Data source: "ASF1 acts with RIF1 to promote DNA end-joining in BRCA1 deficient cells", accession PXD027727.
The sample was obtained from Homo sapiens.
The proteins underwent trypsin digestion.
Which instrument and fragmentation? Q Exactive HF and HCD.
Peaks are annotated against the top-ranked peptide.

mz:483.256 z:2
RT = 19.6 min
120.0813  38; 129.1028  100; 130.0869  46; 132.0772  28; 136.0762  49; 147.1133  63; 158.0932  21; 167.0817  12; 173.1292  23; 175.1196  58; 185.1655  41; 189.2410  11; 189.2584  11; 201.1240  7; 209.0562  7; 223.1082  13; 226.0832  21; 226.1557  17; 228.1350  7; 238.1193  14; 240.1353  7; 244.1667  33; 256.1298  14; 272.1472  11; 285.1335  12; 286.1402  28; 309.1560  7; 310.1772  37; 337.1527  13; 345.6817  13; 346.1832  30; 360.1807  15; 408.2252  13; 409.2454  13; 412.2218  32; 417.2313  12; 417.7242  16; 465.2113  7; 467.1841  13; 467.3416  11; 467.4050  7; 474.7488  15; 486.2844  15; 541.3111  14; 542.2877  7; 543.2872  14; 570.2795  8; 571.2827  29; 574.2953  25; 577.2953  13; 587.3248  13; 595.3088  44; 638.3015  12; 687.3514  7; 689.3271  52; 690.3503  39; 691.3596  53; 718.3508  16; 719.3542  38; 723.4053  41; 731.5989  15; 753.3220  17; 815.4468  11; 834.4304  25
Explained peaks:
  147.1133 y1 +K
  310.1772 y2 +Y
  409.2454 y3 +V
  595.3088 y5 +GE
  723.4053 y6 +K
  129.1028 y1-H2O
  130.0869 y1-NH3
  577.2953 y5-H2O
  834.4304 y7-NH3
  417.2313 y7-H2O^2+
  417.7242 y7-NH3^2+
  226.0832 b2-NH3
  474.7488 precursor-NH3^2+
  286.1402 internal-GEV
  136.0762 immonium Y
Likeliest peptide: NQKGEVYK (0.99)
Elemental formula: C42H68N12O14 | Monoisotopic mass: 964.4978 Da | Share of listed intensity explained: 36% | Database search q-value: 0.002 | Source protein: Lipoamide acyltransferase component of branched-chain alpha-keto acid dehydrogenase complex, mitochondrial (DBT, P11182) | Protein positions: 433-440 | Peptide ends: one end was not made by the enzyme